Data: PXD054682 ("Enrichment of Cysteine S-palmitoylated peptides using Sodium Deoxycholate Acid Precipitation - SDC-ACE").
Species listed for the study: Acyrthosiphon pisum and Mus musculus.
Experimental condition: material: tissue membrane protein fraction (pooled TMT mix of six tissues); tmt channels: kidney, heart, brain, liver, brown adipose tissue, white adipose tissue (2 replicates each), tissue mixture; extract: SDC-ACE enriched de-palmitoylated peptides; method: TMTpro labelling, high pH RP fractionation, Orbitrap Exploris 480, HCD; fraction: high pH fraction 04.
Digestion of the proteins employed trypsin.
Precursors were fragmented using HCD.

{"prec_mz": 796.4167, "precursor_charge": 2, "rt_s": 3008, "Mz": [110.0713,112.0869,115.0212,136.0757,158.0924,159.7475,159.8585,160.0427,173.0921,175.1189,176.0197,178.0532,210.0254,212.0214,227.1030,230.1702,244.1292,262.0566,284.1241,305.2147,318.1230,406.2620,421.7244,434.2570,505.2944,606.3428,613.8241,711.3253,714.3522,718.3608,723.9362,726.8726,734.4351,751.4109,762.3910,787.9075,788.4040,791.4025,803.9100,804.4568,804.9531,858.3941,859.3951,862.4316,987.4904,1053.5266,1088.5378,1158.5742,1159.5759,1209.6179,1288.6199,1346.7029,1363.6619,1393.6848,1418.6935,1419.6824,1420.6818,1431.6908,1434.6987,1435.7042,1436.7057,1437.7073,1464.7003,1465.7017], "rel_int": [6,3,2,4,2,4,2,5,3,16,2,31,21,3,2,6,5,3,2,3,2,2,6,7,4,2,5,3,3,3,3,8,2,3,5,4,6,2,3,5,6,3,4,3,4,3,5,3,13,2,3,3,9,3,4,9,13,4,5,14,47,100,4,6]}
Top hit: EATK[TMTpro]FAAAYC[Carbamidomethyl]R, 65%; else something unlisted, 35%
Neutral mass: 1590.819 Da
Assigned peaks: [(175.1189, "y1 +R"), (711.3253, "y6"), (858.3941, "y7 +F"), (734.4351, "b4"), (158.0924, "y1-NH3"), (318.1230, "y2-NH3"), (284.1241, "b3-H2O"), (173.0921, "a2"), (787.9075, "prec-NH3^2"), (112.0869, "R-NH3 immonium"), (136.0757, "Y immonium"), (305.2147, "cleaved tag"), (788.4040, "prec-NH3^2 iso1"), (859.3951, "y7 iso1")]